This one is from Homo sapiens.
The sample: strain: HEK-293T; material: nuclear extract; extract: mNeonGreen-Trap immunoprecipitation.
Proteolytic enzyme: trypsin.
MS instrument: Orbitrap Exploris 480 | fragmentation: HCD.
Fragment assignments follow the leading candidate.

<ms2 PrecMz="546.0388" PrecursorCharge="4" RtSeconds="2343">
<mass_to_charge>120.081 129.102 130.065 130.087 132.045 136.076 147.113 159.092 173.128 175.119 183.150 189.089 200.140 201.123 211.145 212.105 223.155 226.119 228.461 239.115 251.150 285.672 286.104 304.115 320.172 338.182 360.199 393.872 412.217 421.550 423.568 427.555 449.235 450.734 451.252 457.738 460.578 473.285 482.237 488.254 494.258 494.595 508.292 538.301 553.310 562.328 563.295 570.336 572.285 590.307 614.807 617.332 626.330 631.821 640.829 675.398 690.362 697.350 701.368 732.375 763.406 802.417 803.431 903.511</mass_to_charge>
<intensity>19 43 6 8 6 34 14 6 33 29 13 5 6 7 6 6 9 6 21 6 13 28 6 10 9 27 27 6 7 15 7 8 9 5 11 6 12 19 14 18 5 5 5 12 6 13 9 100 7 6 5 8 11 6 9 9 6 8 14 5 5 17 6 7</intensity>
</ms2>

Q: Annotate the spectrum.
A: 173.13 [a2], 175.12 [y1], 183.15 [internal PI-CO], 201.12 [b2], 211.15 [internal PI], 223.16 [internal LH-CO], 226.12 [internal PQ], 239.12 [internal TH], 251.15 [internal LH], 285.67 [y5 2+], 320.17 [b3-H2O], 338.18 [b3], 360.20 [y3], 450.73 [b8 2+], 460.58 [b12 3+], 473.29 [y4], 494.26 [b13 3+], 494.60 [b13 3+ 13C], 538.30 [b5], 553.31 [y5-NH3], 570.34 [y5], 617.33 [b6-H2O], 626.33 [b11 2+], 690.36 [b12 2+], 701.37 [y6], 732.38 [b13-NH3 2+], 763.41 [b7], 802.42 [y7]

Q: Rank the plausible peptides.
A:
1. SLHLSPQHITHQTMPIGQR [0.99]

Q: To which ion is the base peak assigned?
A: Identity of m/z 570.336: y5 - the last 5 residues (PIGQR), charge 1+.